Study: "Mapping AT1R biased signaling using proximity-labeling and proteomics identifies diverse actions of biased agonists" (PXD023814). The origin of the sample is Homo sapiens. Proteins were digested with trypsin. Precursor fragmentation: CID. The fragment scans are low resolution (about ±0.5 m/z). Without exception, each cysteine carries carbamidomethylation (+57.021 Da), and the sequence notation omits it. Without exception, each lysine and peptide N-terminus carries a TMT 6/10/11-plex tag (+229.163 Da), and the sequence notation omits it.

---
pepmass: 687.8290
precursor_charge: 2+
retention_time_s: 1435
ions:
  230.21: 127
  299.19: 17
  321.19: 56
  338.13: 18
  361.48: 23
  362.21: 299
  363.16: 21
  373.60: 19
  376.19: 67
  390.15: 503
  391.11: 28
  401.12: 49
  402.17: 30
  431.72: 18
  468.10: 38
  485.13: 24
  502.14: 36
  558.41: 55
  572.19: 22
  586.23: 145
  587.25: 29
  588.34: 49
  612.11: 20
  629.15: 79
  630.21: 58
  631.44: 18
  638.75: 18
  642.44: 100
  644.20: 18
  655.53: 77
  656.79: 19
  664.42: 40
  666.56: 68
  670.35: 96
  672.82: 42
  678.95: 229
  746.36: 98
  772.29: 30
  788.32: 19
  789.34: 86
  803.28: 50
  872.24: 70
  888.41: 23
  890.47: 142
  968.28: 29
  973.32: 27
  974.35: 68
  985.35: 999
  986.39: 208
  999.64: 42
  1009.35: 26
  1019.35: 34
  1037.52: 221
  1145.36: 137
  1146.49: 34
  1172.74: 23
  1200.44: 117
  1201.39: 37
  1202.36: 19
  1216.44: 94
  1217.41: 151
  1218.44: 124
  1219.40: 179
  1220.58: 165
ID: CPVCGSFYR [very strong]
Formula: C57[13C]4H92N15[15N]O16S2 | Precursor mass error: +0.8 ppm | Explained intensity: 63% | Taxon: Homo sapiens | Residues the ladder does not order: none
Ion assignments:
| m/z | ion |
|---|---|
| 321.19 | y2-NH3 |
| 338.13 | y2 |
| 362.21 | a1 |
| 390.15 | b1 |
| 391.11 | b1 M+1 |
| 468.10 | y3-NH3 |
| 485.13 | y3 |
| 558.41 | a3 |
| 572.19 | y4 |
| 586.23 | b3 |
| 587.25 | b3 M+1 |
| 629.15 | y5 |
| 678.95 | prec-H2O 2+ |
| 746.36 | b4 |
| 772.29 | y6-NH3 |
| 789.34 | y6 |
| 803.28 | b5 |
| 872.24 | b6-H2O |
| 888.41 | y7 |
| 890.47 | b6 |
| 985.35 | y8 |
| 986.39 | y8 M+1 |
| 1009.35 | a7 |
| 1019.35 | b7-H2O |
| 1037.52 | b7 |
| 1200.44 | b8 |
| 1201.39 | b8 M+1 |